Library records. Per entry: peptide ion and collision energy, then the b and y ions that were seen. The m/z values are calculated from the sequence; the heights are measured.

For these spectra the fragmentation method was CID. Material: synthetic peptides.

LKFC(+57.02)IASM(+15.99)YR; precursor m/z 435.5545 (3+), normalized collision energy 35
* 175.119 -> 8 y1+,
* 242.186 -> 12 b2+,
* 243.112 -> 5 y3++,
* 275.146 -> 4 b4++,
* 286.628 -> 21 y4++,
* 322.147 -> 29 y5++,
* 331.688 -> 29 b5++,
* 338.182 -> 12 y2+,
* 367.207 -> 38 b6++,
* 378.689 -> 8 y6++,
* 389.255 -> 3 b3+,
* 410.723 -> 4 b7++,
* 458.704 -> 3 y7++,
* 484.241 -> 3 b8++,
* 485.218 -> 13 y3+,
* 532.239 -> 36 y8++,
* 549.285 -> 17 b4+,
* 565.772 -> 1 b9++,
* 572.250 -> 100 y4+,
* 596.286 -> 8 y9++,
* 643.287 -> 46 y5+,
* 662.369 -> 17 b5+,
* 733.407 -> 8 b6+,
* 756.371 -> 3 y6+

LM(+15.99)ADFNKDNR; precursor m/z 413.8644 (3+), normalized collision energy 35
* 261.127 -> 16 b2+,
* 266.646 -> 2 y4++,
* 289.162 -> 42 y2+,
* 323.667 -> 2 y5++,
* 332.164 -> 3 b3+,
* 397.201 -> 32 y6++,
* 404.189 -> 18 y3+,
* 447.191 -> 12 b4+,
* 454.715 -> 9 y7++,
* 476.216 -> 19 b8++,
* 490.233 -> 100 y8++,
* 532.284 -> 9 y4+,
* 533.237 -> 1 b9++,
* 563.751 -> 80 y9++,
* 594.259 -> 2 b5+,
* 708.302 -> 1 b6+

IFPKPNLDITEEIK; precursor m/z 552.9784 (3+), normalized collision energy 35
* 261.160 -> 15 b2+,
* 424.224 -> 2 y7++,
* 463.261 -> 1 b8++,
* 518.282 -> 2 y4+,
* 519.803 -> 3 b9++,
* 537.787 -> 9 y9++,
* 619.330 -> 4 y5+,
* 650.361 -> 1 y11++,
* 698.888 -> 100 y12++,
* 699.369 -> 99 b12++,
* 732.414 -> 2 y6+,
* 772.422 -> 5 y13++,
* 925.514 -> 1 b8+

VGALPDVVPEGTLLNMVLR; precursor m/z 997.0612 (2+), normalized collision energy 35
* 341.218 -> 4 b4+,
* 518.312 -> 1 y4+,
* 553.298 -> 4 b6+,
* 621.847 -> 1 y11++,
* 632.355 -> 4 y5+,
* 652.366 -> 14 b7+,
* 745.439 -> 3 y6+,
* 751.435 -> 46 b8+,
* 826.956 -> 77 y15++,
* 858.523 -> 1 y7+,
* 883.498 -> 9 y16++,
* 959.571 -> 3 y8+,
* 977.530 -> 3 b10+,
* 1016.592 -> 4 y9+,
* 1034.552 -> 1 b11+,
* 1242.688 -> 100 y11+,
* 1248.683 -> 3 b13+,
* 1341.756 -> 22 y12+,
* 1361.767 -> 3 b14+,
* 1440.824 -> 4 y13+,
* 1652.904 -> 19 y15+,
* 1819.003 -> 3 b18+